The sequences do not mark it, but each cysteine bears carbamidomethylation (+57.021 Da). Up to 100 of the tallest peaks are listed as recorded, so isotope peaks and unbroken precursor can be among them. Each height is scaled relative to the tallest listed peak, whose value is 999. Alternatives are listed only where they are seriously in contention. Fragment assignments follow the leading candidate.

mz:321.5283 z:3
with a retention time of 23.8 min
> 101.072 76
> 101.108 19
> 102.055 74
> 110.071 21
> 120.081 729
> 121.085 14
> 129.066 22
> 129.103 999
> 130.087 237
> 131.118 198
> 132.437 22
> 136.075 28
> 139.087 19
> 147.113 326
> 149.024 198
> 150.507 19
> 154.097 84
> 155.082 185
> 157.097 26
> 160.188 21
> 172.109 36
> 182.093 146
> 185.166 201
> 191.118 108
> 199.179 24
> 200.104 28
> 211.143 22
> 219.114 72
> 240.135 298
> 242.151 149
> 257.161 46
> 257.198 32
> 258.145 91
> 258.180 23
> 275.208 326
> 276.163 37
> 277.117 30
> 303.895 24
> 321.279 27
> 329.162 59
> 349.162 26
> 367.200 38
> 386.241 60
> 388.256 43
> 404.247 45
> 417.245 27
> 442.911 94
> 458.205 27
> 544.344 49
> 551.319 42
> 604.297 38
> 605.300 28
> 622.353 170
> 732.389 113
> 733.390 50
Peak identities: y1 (147.11), y2 (275.21), y3 (404.25), y4 (551.32), y4++ (276.16), y5 (622.35), y1-H2O (129.10), y1-NH3 (130.09), y2-H2O (257.20), y2-NH3 (258.18), y3-H2O (386.24), y6-NH3++ (367.20), a2 (185.17), imm Q (101.07), imm K (101.11), imm E (102.06), imm F (120.08), imm F isotope (121.09)
Best candidate: VIQAFEKK
How sure: 0.99
Not ruled out: none found
Elemental formula: C45H75N11O12 | Theoretical neutral mass: 961.5597 Da | Mass error: +3.5 ppm | Bond coverage: 5 of 7 | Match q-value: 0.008 | Protein: Uncharacterized protein (HMPREF9195_01512, A0AA87NTU1) | Observed mass: 961.563 Da

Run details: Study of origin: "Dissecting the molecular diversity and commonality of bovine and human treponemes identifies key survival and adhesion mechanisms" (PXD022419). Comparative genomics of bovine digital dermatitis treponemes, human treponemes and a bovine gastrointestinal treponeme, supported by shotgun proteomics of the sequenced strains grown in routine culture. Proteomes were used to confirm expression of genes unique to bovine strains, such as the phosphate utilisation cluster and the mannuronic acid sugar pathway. Experimental condition: material: cell pellet. Digestion protease: trypsin. The instrument used was Q Exactive.